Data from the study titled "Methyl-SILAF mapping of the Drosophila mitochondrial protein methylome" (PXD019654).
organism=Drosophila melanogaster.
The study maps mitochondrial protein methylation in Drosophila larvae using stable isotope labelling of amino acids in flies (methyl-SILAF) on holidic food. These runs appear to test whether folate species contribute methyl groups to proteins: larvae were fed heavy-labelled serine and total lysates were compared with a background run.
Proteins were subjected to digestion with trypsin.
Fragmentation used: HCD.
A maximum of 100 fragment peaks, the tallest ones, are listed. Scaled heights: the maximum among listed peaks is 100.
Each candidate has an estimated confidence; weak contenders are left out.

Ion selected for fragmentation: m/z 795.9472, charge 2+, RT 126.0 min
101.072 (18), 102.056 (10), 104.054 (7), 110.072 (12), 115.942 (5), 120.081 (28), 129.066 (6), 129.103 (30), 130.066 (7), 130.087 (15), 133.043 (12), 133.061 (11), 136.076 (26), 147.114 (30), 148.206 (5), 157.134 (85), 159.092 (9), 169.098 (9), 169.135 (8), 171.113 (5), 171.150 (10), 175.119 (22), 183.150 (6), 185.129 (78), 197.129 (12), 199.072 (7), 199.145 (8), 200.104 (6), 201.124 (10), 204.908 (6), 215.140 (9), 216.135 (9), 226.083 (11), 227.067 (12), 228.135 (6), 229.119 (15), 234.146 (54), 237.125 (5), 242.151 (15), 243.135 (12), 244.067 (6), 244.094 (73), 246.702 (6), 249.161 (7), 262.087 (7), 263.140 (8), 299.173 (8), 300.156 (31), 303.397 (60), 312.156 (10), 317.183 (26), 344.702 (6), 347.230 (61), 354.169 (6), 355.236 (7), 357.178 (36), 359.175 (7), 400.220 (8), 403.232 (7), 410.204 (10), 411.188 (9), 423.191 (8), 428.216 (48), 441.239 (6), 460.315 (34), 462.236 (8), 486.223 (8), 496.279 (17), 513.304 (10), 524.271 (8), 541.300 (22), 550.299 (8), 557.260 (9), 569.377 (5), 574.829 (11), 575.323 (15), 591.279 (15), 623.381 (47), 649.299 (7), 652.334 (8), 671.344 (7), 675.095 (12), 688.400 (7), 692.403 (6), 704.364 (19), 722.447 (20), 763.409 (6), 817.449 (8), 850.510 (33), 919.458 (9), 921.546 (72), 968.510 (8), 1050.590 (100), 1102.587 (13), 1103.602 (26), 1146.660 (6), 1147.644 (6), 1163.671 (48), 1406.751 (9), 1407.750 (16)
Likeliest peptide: ALDQLEAQVYILSK
Certainty: confident
Mods: none
Monoisotopic mass: 1589.8665 Da
Error: +8.4 ppm
Intensity explained: 65%
Bonds covered: 12 of 13
Order not shown by the fragments: A1-L2
Assigned peaks: y9+ (1050.590), a2+ (157.134), b2+ (185.129), internal DQ (244.094), y8+ (921.546), y3+ (347.230), y2+ (234.146), b4+ (428.216), y10+ (1163.671), y5+ (623.381), internal LDQ (357.178), y4+ (460.315), y7+ (850.510), b3+ (300.156), y1+ (147.114), y1-H2O+ (129.103), imm. Y (136.076), b5+ (541.300), y6+ (722.447), imm. Q (101.072), internal LD (229.119), internal QL (242.151), y1-NH3+ (130.087), internal LE (243.135), internal LS (201.124), b4-H2O+ (410.204), a5+ (513.304), imm. E (102.056), y2-H2O+ (216.135), y12+ (1406.751), b4-NH3+ (411.188), internal LE-CO (215.140), a4+ (400.220), b9+ (968.510), b5-NH3+ (524.271), internal AQV (299.173), b6-H2O+ (652.334), internal VY (263.140), internal DQLE (486.223), internal AQVY (462.236), internal AQ (200.104), internal QV (228.135)